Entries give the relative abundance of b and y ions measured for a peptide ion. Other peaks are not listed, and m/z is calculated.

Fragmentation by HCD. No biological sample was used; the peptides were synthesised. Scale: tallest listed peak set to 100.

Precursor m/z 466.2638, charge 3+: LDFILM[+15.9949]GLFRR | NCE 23
229.118 21 b2
376.187 5 b3
398.218 3 y6 2+
454.760 30 y7 2+
511.302 22 y8 2+
584.837 100 y9 2+
642.350 62 y10 2+

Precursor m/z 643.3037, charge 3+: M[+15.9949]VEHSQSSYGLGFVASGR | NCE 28
175.119 1 y1
232.140 5 y2
318.677 3 y6 2+
319.172 14 y3
364.655 3 b6 2+
390.210 43 y4
408.171 4 b7 2+
489.278 46 y5
513.213 3 b4
533.219 3 b9 2+
561.730 20 b10 2+
600.245 2 b5
618.272 5 b11 2+
636.346 32 y6
646.782 11 b12 2+
693.368 100 y7
720.317 2 b13 2+
728.303 7 b6
806.452 12 y8
815.335 6 b7
863.473 29 y9
902.367 13 b8
1026.537 5 y10
1065.431 5 b9
1122.452 36 b10
1235.536 4 b11
1292.558 8 b12

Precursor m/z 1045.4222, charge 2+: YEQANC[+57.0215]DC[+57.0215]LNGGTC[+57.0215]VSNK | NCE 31
147.113 15 y1
261.156 25 y2
293.113 41 b2
348.188 100 y3
421.172 59 b3
447.256 26 y4
492.209 22 b4
606.252 18 b5
607.287 33 y5
708.334 14 y6
765.356 35 y7
766.282 8 b6
822.377 87 y8
881.309 8 b7
936.420 6 y9
1041.340 5 b8
1154.424 8 b9

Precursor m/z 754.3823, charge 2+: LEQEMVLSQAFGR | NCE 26
175.119 26 y1
232.140 16 y2
243.134 26 b2
371.193 18 b3
379.209 15 y3
450.246 20 y4
500.235 19 b4
578.305 14 y5
631.276 18 b5
633.319 14 y11 2+
665.337 81 y6
730.344 24 b6
778.421 100 y7
843.428 9 b7
877.489 65 y8
1008.530 52 y9
1129.556 6 b10
1137.572 32 y10
1265.631 20 y11

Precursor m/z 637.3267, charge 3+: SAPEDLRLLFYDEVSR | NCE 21
159.076 18 b2
498.280 5 b9 2+
571.814 5 b10 2+
605.289 5 y5
705.891 5 y11 2+
763.404 9 y12 2+
768.352 9 y6
827.925 5 y13 2+
876.452 100 y14 2+
915.421 9 y7

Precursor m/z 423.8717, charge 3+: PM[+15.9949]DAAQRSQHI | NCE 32
132.102 33 y1
245.095 43 b2
269.161 91 y2
360.122 27 b3
393.682 6 b7 2+
420.228 19 y7 2+
431.159 21 b4
437.198 14 b8 2+
455.746 58 y8 2+
484.251 12 y4
501.227 55 b9 2+
513.260 100 y9 2+
569.757 18 b10 2+
586.777 31 y10 2+
640.353 21 y5
768.411 27 y6
839.448 39 y7
910.485 30 y8
1001.447 19 b9
1025.512 10 y9

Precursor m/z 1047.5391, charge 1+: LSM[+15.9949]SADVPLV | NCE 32
201.123 3 b2
231.170 10 y2
328.223 66 y3
348.159 19 b3
427.292 16 y4
435.191 16 b4
506.228 15 b5
621.255 100 b6
720.323 34 b7
817.376 4 b8
930.460 6 b9

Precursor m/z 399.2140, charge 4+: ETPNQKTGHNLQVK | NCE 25
147.113 2 y1
246.181 2 y2
369.716 2 y6 2+
422.902 10 y11 3+
448.751 4 y8 2+
455.253 100 y12 3+
488.935 2 y13 3+
512.799 3 y9 2+
576.828 3 y10 2+
601.367 3 y5
633.849 14 y11 2+

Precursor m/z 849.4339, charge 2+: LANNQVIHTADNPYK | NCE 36
147.113 31 y1
185.128 31 b2
299.171 19 b3
310.176 25 y2
407.229 84 y3
413.214 29 b4
473.225 3 y8 2+
521.272 59 y4
541.273 24 b5
636.299 22 y5
640.341 13 b6
700.352 4 y12 2+
707.336 42 y6
753.425 5 b7
757.373 6 y13 2+
792.892 4 y14 2+
808.384 68 y7
890.484 14 b8
945.442 100 y8
991.532 6 b9
1058.526 74 y9
1157.595 35 y10
1177.596 15 b11
1291.639 26 b12

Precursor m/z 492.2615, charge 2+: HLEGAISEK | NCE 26
147.113 34 y1
251.150 77 b2
276.155 11 y2
363.187 26 y3
380.193 8 b3
437.214 3 b4
476.271 5 y4
508.251 18 b5
547.309 3 y5
604.330 27 y6
621.336 27 b6
708.367 18 b7
733.373 100 y7
837.410 24 b8
846.457 85 y8

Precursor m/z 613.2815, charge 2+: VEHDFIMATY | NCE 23
182.081 65 y1
229.118 1 b2
283.129 84 y2
354.166 12 y3
366.177 2 b3
436.702 4 b7 2+
472.221 16 b8 2+
481.204 3 b4
485.206 7 y4
522.745 28 b9 2+
628.273 11 b5
741.357 38 b6
872.397 45 b7
943.434 100 b8
1044.482 45 b9

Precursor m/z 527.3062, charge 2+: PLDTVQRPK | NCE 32
147.113 2 y1
211.144 30 b2
244.166 9 y2
326.171 31 b3
364.724 3 y6 2+
400.267 8 y3
405.727 4 b7 2+
422.238 9 y7 2+
427.219 9 b4
454.253 2 b8 2+
478.780 14 y8 2+
526.287 3 b5
528.325 27 y4
627.394 17 y5
654.346 1 b6
728.441 35 y6
810.447 6 b7
843.468 100 y7
956.552 33 y8

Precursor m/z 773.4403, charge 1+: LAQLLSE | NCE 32
185.128 11 b2
235.092 10 y2
313.187 100 b3
348.177 2 y3
426.271 35 b4
461.261 1 y4
539.355 5 b5
589.319 1 y5
626.387 1 b6